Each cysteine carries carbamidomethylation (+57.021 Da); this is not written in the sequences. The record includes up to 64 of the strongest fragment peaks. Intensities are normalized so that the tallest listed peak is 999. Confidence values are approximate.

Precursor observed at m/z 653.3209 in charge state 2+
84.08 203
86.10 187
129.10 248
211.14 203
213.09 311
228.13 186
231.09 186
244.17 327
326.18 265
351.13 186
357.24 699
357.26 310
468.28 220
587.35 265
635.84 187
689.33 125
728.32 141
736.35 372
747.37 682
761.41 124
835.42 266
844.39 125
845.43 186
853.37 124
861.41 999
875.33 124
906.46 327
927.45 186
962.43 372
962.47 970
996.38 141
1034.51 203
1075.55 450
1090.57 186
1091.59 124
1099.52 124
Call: ETLTNCTEPLK
Probability correct: 0.99
PTMs: only the fixed ones; Elemental formula: C54H92N14O21S; Mass error: -0.7 ppm; Cleavages seen: 6 of 10; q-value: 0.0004; Protein match: Negative elongation factor B (NELFB, Q8WX92); Location: 18-28; Species: Homo sapiens; Measured neutral mass: 1304.627 Da; Order not shown by the fragments: E1-T2, T7-E8, P9-K11
Fragment ions:
84.08 203 immonium K-NH3
86.10 187 immonium L/I
129.10 248 y1-H2O+
211.14 203 ?
213.09 311 b2-H2O+
228.13 186 ?
231.09 186 b2+
244.17 327 ?
326.18 265 ?
351.13 186 ?
357.24 699 y3+
357.26 310 ?
468.28 220 y4-H2O+
587.35 265 y5+
635.84 187 ?
689.33 125 ?
728.32 141 ?
736.35 372 ?
747.37 682 y6+
761.41 124 ?
835.42 266 ?
844.39 125 y7-NH3+
845.43 186 ?
853.37 124 ?
861.41 999 y7+
875.33 124 ?
906.46 327 ?
927.45 186 ?
962.43 372 ?
962.47 970 y8+
996.38 141 ?
1034.51 203 ?
1075.55 450 y9+
1090.57 186 ?
1091.59 124 ?
1099.52 124 ?

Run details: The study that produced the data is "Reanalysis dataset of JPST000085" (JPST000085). Organism: Homo sapiens. Sample details: strain: 585A1 induced pluripotent stem cell line; material: cells. The peptides come from proteins digested with trypsin. Acquisition was done on TripleTOF 5600.